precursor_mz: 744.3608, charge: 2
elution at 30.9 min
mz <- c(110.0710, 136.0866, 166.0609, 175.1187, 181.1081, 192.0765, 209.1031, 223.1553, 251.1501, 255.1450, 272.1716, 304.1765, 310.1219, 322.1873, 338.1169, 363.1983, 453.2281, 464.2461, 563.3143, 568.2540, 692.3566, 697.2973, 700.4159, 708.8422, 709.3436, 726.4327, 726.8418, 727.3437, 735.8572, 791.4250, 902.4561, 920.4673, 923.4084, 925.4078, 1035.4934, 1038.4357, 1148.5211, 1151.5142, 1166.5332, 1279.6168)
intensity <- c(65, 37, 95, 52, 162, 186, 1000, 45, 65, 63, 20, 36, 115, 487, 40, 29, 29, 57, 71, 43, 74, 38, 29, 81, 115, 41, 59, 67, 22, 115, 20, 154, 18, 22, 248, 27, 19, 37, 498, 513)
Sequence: AHLMDEVEVTSTR
Assignment confidence: almost certain
Monoisotopic mass: 1486.7086 Da | Precursor error: -1.0 ppm | Share of listed intensity explained: 83% | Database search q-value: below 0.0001 | Order taken from the database: S11-T12
Peak labels:
mz,ion
110.07,Imm-H
175.12,y1+
181.11,a2+
209.10,b2+
223.16,int HL-CO
251.15,int HL
304.18,b3-H2O+
322.19,b3+
363.20,y3+
453.23,b4+
464.25,y4+
563.31,y5+
568.25,b5+
692.36,y6+
697.30,b6+
708.84,y12++
709.34,y12++ isotope
791.43,y7+
902.46,y8-H2O+
920.47,y8+
925.41,b8+
1035.49,y9+
1148.52,y10-H2O+
1166.53,y10+
1279.62,y11+

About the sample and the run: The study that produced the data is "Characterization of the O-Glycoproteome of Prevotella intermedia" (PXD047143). The sample was taken from Prevotella intermedia ATCC 25611 = DSM 20706. Experimental condition: strain: ATCC 25611. Digestion enzyme: trypsin. Measurements were performed with Orbitrap Fusion Lumos as the instrument.